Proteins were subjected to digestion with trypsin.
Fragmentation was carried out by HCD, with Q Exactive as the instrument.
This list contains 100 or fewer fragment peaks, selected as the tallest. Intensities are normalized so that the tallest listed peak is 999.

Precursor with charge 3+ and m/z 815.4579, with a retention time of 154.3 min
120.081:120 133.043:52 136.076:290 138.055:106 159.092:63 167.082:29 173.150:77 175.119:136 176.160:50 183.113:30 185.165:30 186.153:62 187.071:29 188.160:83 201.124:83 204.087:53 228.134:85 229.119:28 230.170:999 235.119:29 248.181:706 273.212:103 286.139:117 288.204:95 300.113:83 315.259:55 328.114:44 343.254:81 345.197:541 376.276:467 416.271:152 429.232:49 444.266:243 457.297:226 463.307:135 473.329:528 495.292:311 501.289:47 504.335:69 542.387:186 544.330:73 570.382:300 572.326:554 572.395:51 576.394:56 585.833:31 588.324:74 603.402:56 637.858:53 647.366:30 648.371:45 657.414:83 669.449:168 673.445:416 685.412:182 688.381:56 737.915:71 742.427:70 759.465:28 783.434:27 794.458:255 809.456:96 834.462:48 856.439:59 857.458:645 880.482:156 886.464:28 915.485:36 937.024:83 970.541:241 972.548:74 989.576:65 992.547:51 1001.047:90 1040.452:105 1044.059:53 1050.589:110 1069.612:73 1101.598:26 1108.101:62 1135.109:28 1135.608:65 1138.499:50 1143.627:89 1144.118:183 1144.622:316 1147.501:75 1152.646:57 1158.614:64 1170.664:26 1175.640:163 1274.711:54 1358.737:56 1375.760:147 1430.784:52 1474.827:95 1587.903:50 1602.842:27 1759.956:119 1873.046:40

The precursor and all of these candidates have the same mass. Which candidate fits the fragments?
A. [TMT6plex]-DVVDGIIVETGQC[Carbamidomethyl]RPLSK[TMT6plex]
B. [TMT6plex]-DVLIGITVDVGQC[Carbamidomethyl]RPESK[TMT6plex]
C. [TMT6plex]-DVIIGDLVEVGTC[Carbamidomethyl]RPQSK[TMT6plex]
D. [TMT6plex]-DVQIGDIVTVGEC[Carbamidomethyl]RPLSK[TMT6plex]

[TMT6plex]-DVQIGDIVTVGEC[Carbamidomethyl]RPLSK[TMT6plex], labeled D. Tally of matched b and y ions: 11 for A, 6 for B, 6 for C and 32 for D.

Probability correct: 99%
What each peak is: 133.04 [C(cam) immonium]; 183.11 [int VT-H2O]; 187.07 [int GE]; 201.12 [int VT]; 228.13 [int VQ]; 229.12 [int DI]; 230.17 [tag ion]; 286.14 [int IGD]; 345.20 [b1]; 376.28 [y1]; 416.27 [a2]; 429.23 [int DIVT]; 444.27 [b2]; 463.31 [y2]; 495.29 [y6^2+]; 544.33 [a3]; 572.33 [b3]; 576.39 [y3]; 588.32 [y8^2+]; 637.86 [y9^2+]; 657.41 [a4]; 673.45 [y4]; 685.41 [b4]; 688.38 [y10^2+]; 737.92 [y11^2+]; 742.43 [b5]; 794.46 [y12^2+]; 809.46 [precursor-H2O^3+]; 857.46 [b6]; 880.48 [y14^2+]; 886.46 [b14^2+]; 937.02 [y15^2+]; 970.54 [b7]; 972.55 [y6-NH3]; 989.58 [y6]; 992.55 [y16-NH3^2+]; 1001.05 [y16^2+]; 1050.59 [y17^2+]; 1069.61 [b8]; 1101.60 [y7-NH3]; 1152.65 [b9-H2O]; 1158.61 [y8-NH3]; 1170.66 [b9]; 1175.64 [y8]; 1274.71 [y9]; 1358.74 [y10-NH3]; 1375.76 [y10]; 1474.83 [y11]; 1587.90 [y12]; 1759.96 [y14]; 1873.05 [y15]